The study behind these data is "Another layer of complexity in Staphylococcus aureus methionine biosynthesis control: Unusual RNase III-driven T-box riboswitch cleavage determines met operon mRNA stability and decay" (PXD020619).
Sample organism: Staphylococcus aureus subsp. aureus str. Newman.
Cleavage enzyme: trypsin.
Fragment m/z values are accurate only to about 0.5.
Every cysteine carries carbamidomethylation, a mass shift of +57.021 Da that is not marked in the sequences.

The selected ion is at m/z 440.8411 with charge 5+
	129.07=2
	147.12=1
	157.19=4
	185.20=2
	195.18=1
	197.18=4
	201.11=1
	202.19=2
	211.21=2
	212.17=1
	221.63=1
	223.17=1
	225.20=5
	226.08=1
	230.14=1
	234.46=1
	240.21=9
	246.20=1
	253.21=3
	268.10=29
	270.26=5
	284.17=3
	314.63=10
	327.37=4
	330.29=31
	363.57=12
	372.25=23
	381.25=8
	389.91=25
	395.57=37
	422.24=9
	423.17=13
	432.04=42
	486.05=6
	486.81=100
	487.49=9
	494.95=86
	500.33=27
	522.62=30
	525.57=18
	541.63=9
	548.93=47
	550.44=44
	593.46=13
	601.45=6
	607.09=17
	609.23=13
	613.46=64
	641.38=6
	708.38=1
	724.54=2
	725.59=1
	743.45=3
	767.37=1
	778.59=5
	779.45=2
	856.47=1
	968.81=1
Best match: LRENDDLKDIPIHFAIYK (99%)
Modifications: none
Formula: C101H158N26O29
Calculated mass: 2199.1688 Da
Precursor mass error: +0.1 ppm
Intensity explained: 48%
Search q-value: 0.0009
Source protein: CamS sex pheromone cAM373 (camS, A0A0H3KHJ9)
Taxon: Staphylococcus aureus
Neutral mass: 2199.169 Da
Order taken from the database: L1-R2, N4-D5, L7-K8, P11-I12, F14-A15, I16-K18
Assigned peaks: {"486.81": "y12+++", "494.95": "y8++", "550.44": "b9++", "389.91": "y6++", "372.25": "b6++", "607.09": "b10++", "609.23": "y10++", "593.46": "b15+++", "423.17": "y3", "314.63": "b5++", "541.63": "b9-H2O++ or b9-NH3++", "381.25": "b3-H2O", "601.45": "y15+++", "641.38": "y5", "270.26": "b2", "743.45": "b6", "253.21": "b2-NH3"}